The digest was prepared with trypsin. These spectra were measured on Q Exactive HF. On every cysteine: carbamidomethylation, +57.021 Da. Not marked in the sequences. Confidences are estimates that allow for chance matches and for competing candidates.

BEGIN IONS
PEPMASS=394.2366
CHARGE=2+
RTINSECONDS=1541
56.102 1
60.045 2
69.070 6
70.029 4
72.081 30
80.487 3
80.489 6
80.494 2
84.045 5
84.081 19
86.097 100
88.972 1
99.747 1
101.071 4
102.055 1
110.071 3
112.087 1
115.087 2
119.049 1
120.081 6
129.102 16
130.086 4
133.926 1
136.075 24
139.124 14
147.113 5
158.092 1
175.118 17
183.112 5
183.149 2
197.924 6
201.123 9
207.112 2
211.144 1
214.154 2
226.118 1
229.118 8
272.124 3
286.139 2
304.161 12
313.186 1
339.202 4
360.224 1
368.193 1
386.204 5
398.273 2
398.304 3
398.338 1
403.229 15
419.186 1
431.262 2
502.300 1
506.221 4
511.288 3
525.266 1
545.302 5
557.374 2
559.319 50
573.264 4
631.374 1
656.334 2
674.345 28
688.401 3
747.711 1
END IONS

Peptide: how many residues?
Number of residues: 8.

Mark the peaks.
60.05: imm S, 72.08: imm V, 84.08: imm K-NH3, 86.10: imm L/I, 129.10: a2, 130.09: y1-NH3, 147.11: y1, 226.12: b3-H2O, 339.20: b4-H2O, 360.22: y3, 386.20: SLAN internal, 431.26: y4, 525.27: b6-NH3, 631.37: y6, 688.40: y7

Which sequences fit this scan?
1) VGSLANVK [very strong]
Probably co-isolated: IDGVVER, charge 2, m/z 394.22; its peaks: 175.12: y1, 229.12: b2, 286.14: b3, 304.16: y2, 403.23: y3, 502.30: y4, 559.32: y5, 674.35: y6